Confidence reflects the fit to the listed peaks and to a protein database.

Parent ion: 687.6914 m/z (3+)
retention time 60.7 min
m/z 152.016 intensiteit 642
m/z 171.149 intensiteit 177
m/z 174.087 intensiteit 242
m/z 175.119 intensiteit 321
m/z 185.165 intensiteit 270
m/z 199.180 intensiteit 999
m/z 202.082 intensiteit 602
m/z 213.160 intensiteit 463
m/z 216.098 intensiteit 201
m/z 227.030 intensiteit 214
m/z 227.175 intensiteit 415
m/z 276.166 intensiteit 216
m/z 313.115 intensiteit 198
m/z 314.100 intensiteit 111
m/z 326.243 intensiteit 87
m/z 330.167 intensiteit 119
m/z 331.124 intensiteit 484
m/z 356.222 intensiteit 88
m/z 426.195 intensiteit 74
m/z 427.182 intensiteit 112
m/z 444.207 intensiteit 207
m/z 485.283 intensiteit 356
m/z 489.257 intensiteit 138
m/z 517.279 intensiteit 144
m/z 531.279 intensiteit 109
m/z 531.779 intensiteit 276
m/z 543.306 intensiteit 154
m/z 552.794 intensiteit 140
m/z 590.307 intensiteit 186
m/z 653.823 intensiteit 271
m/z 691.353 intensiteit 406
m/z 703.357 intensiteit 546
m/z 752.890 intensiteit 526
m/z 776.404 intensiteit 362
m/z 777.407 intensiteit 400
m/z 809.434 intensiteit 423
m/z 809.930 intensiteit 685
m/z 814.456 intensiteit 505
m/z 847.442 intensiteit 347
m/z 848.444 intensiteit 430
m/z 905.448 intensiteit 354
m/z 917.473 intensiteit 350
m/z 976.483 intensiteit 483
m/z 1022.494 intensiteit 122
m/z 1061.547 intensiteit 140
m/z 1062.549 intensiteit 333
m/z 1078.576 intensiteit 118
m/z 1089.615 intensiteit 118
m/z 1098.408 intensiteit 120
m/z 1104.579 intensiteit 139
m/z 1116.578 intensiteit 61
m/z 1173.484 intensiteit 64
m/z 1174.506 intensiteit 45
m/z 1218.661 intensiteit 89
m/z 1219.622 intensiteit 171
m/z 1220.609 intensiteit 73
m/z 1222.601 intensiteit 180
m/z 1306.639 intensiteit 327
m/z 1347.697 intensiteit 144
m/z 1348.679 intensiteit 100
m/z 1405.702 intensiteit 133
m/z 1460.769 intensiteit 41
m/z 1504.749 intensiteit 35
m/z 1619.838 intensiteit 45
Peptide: NSELLVVSDKADVTTWQR (confident, 99%)
Mods: none
Calculated monoisotopic mass: 2060.0538 Da
Error: -0.7 ppm
Share of listed intensity explained: 58%
Bonds covered: 13 of 17
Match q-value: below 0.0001
Source protein: Nucleolar protein 14 (Nop14, Q8R3N1)
Protein positions: 647-664
Organism: Mus musculus
Neutral mass: 2060.052 Da
Peak assignments: 199.180 int(LL-CO) | 809.930 y14++ isotope | 202.082 b2 | 703.357 y12++ | 752.890 y13++ | 331.124 b3 | 976.483 y8 | 213.160 int(LV) | 809.434 y14++ | 227.175 int(LL) | 691.353 y5 | 905.448 y7 | 1306.639 y11 | 175.119 y1 | 653.823 y11++ | 185.165 int(LV-CO) | 174.087 a2 | 444.207 b4 | 313.115 b3-H2O | 590.307 y4 | 552.794 y9++ | 1104.579 y9 | 489.257 y3 | 1405.702 y12 | 330.167 int(SEL) | 427.182 b4-NH3 | 314.100 b3-NH3 | 326.243 int(LLV) | 426.195 b4-H2O

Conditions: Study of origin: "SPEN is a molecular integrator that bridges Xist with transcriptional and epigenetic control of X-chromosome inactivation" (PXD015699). The sample derives from Mus musculus. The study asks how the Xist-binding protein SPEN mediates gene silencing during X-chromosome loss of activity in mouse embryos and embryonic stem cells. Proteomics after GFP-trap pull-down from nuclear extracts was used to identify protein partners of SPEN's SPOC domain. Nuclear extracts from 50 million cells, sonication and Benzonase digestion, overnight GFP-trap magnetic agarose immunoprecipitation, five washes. The sample: material: nuclear extract; extract: GFP-trap immunoprecipitate. Proteins were digested with trypsin. MS2 spectra: HCD, acquired on Q Exactive HF-X.